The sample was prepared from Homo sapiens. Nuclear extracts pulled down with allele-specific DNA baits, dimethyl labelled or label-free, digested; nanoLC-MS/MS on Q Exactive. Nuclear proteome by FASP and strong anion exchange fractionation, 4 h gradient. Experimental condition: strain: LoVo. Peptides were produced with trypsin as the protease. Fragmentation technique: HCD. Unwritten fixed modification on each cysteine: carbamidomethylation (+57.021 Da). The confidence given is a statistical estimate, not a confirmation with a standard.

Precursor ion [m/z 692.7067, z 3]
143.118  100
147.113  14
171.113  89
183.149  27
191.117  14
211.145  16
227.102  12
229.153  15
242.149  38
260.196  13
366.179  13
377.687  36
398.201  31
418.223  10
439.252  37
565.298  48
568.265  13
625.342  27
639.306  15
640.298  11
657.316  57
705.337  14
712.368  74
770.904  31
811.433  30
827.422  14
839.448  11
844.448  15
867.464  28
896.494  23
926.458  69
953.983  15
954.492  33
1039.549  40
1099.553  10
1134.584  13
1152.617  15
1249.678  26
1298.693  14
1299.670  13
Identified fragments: 147.113 -> y1, 260.196 -> y2, 565.298 -> y5, 712.368 -> y6, 811.433 -> y7, 926.458 -> y8, 1039.549 -> y9, 1152.617 -> y10, 1249.678 -> y11, 625.342 -> y11^2, 827.422 -> b8, 439.252 -> int PLLD
Possible peptides: {"[Carbamyl]-AVPEKSTAPLLDVFSSMLK": "highly likely, 95%"}
Mods: carbamylation on the N-terminus; Molecular formula: C93H154N22O29S; Matched intensity: 36%; Bonds covered: 9 of 18; Source protein: Death-inducer obliterator 1 (DIDO1, Q9BTC0); Residues: 820-838; Protein's organism: Homo sapiens